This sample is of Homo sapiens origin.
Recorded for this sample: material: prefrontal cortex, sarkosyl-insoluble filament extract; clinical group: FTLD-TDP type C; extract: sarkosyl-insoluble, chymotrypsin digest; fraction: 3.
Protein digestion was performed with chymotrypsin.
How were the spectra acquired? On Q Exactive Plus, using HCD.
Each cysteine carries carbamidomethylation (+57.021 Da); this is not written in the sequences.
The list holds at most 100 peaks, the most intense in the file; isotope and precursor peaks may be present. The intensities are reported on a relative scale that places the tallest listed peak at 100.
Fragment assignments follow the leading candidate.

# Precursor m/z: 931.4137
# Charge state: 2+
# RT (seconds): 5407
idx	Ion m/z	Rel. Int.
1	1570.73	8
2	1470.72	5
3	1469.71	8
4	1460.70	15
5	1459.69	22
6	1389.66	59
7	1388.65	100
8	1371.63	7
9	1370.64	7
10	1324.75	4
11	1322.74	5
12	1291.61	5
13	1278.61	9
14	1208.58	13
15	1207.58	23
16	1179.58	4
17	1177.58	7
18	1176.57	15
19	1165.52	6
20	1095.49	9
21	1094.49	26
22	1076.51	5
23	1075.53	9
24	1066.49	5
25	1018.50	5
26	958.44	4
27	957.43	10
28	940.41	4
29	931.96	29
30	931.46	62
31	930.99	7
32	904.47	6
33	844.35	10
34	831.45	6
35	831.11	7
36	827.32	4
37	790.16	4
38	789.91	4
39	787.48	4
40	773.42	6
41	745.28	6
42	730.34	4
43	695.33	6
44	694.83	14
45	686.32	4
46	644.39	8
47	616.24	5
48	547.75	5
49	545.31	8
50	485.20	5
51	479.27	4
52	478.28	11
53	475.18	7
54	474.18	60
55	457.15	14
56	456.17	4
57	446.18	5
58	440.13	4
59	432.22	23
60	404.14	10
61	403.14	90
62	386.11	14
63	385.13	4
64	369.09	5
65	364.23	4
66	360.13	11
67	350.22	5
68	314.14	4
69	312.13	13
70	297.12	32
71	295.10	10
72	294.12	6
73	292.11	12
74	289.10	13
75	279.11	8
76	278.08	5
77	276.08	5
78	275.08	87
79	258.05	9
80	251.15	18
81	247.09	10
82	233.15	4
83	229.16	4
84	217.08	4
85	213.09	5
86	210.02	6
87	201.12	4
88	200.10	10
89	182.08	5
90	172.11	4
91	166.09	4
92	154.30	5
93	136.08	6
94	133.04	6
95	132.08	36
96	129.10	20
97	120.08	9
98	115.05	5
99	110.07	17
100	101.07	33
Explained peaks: 182.08 -> y1 +Y, 432.22 -> y3 +HL, 545.31 -> y4 +L, 773.42 -> y6 +EV, 904.47 -> y7 +M, 1018.50 -> y8 +N, 1075.53 -> y9 +G, 1176.57 -> y10 +T, 1291.61 -> y11 +D, 1388.65 -> y12 +P, 694.83 -> y12^2, 1459.69 -> y13 +A, 275.08 -> b2 +NC, 403.14 -> b3 +Q, 474.18 -> b4 +A, 1370.64 -> y12-H2O, 1371.63 -> y12-NH3, 686.32 -> y12-NH3^2, 1570.73 -> y14-NH3, 258.05 -> b2-NH3, 385.13 -> b3-H2O, 386.11 -> b3-NH3, 456.17 -> b4-H2O, 457.15 -> b4-NH3, 247.09 -> a2, 446.18 -> a4, 172.11 -> int(QA-CO), 200.10 -> int(QA), 213.09 -> int(PD), 217.08 -> int(DT), 251.15 -> int(LH), 289.10 -> int(CQ), 314.14 -> int(PDT), 350.22 -> int(VLH), 360.13 -> int(CQA), 364.23 -> int(LHL), 485.20 -> int(PDTGN), 616.24 -> int(PDTGNM), 101.07 -> imm. Q, 110.07 -> imm. H, 133.04 -> imm. C(cam), 136.08 -> imm. Y, 276.08 -> b2 isotope, 404.14 -> b3 isotope, 475.18 -> b4 isotope, 695.33 -> y12^2 isotope, 1177.58 -> y10 isotope, 1389.66 -> y12 isotope, 1460.70 -> y13 isotope
Top hit: NCQAPDTGNMEVLHLY
Confidence: confident
Modified residues: only the fixed ones | Formula: C78H120N22O27S2 | Theoretical neutral mass: 1860.8135 Da | Precursor mass error: -0.3 ppm | Matched intensity: 61% | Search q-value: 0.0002 | Protein: Acyl-CoA dehydrogenase family member 11 (ACAD11, Q709F0) | Protein positions: 467-482 | Species: Homo sapiens